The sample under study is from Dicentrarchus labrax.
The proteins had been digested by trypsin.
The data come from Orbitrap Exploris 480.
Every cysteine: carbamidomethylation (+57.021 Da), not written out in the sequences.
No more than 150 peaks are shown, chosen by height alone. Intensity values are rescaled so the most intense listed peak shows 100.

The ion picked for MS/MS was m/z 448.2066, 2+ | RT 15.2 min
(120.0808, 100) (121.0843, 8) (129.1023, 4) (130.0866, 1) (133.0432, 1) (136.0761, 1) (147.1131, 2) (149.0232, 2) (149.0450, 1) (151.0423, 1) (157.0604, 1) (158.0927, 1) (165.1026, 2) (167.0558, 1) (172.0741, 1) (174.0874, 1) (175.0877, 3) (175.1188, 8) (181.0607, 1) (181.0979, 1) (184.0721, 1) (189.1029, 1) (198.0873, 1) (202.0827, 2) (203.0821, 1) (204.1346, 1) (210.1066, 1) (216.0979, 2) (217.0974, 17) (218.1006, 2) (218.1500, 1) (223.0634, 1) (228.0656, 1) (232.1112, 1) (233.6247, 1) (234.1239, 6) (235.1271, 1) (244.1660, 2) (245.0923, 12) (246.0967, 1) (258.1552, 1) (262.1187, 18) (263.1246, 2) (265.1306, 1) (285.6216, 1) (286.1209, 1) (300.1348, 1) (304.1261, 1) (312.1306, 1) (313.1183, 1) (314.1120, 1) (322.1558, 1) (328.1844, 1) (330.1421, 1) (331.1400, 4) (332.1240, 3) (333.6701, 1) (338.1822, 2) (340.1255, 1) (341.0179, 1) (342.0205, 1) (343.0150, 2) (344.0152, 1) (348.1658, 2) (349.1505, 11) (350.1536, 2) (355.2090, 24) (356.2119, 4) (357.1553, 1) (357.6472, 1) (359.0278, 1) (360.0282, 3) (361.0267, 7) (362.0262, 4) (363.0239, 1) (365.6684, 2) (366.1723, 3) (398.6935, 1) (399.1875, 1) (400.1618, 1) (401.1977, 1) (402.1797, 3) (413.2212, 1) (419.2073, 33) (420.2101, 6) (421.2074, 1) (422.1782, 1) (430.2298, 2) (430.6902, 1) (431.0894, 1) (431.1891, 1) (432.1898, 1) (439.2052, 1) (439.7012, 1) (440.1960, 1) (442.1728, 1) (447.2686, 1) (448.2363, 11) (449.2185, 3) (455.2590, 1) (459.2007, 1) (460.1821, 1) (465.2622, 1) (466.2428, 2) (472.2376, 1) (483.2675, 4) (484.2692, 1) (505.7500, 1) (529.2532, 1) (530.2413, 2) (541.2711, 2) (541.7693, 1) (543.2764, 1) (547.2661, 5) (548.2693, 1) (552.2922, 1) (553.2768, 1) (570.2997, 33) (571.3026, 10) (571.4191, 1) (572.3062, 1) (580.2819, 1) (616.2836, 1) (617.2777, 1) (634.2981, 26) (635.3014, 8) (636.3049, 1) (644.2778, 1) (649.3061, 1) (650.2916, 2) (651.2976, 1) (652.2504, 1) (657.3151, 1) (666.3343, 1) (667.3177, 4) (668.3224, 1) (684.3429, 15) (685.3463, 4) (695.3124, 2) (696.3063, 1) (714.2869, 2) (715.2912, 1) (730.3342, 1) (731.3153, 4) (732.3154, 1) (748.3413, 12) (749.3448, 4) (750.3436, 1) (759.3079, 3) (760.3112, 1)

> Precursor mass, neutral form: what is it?
The m/z less the proton mass (1.00728), all multiplied by 2, is 894.399 Da.

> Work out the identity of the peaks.
175.1188 y1, 322.1558 y2, 419.2073 y3, 547.2661 y4, 634.2981 y5, 748.3413 y6, 262.1187 b2, 349.1505 b3, 158.0927 y1-NH3, 258.1552 y2-CH4SO, 355.2090 y3-CH4SO, 401.1977 y3-H2O, 402.1797 y3-NH3, 483.2675 y4-CH4SO, 529.2532 y4-H2O, 530.2413 y4-NH3, 570.2997 y5-CH4SO, 616.2836 y5-H2O, 617.2777 y5-NH3, 684.3429 y6-CH4SO, 730.3342 y6-H2O, 731.3153 y6-NH3, 365.6684 y6-H2O 2+, 245.0923 b2-NH3, 331.1400 b3-H2O, 332.1240 b3-NH3, 459.2007 b4-H2O, 460.1821 b4-NH3, 234.1239 a2, 439.2052 prec-H2O 2+, 174.0874 int(NS-CO), 184.0721 int(NS-H2O), 198.0873 int(SQ-H2O), 202.0827 int(NS), 216.0979 int(SQ), 312.1306 int(NSQ-H2O), 330.1421 int(NSQ), 120.0808 immonium F, 121.0843 immonium F iso1, 235.1271 a2 iso1, 246.0967 b2-NH3 iso1, 263.1246 b2 iso1, 350.1536 b3 iso1, 356.2119 y3-CH4SO iso1, 420.2101 y3 iso1, 484.2692 y4-CH4SO iso1, 548.2693 y4 iso1, 571.3026 y5-CH4SO iso1, 572.3062 y5-CH4SO iso2, 635.3014 y5 iso1, 636.3049 y5 iso2, 685.3463 y6-CH4SO iso1, 732.3154 y6-NH3 iso1, 749.3448 y6 iso1, 750.3436 y6 iso2

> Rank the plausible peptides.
{"FNSQPM[+15.9949]R": 0.99}

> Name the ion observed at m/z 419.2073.
You are looking at y3 at m/z 419.2073, which corresponds to the last 3 residues (PMR), charge 1+.